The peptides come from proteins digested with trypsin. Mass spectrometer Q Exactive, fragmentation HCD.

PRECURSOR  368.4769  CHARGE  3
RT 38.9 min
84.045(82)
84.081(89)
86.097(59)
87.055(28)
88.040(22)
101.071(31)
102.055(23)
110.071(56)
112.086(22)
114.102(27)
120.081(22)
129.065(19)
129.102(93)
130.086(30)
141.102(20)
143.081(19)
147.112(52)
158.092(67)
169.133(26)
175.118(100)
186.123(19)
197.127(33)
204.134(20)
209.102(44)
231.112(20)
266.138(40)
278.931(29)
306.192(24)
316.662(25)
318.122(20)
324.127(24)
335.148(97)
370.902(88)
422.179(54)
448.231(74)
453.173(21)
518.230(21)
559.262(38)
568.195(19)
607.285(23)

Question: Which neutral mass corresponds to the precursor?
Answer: Mass (neutral) 1102.409 Da, computed as (m/z − 1.00728) × 3.

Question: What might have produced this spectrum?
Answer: AHDEDNSC[Carbamidomethyl]R [0.99]

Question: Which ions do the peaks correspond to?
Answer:
* 175.12 = y1
* 335.15 = y2
* 84.05 = imm(E-H2O)
* 158.09 = y1-NH3
* 110.07 = imm(H)
* 422.18 = y3
* 209.10 = b2
* 87.06 = imm(N)
* 324.13 = b3
* 102.06 = imm(E)
* 112.09 = imm(R-NH3)
* 88.04 = imm(D)
* 453.17 = b4
* 318.12 = y2-NH3
* 568.20 = b5

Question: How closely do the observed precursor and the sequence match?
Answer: Compared with the calculated m/z (368.4772), the error amounts to -0.8 ppm.

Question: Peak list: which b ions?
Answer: b2, b3, b4 and b5.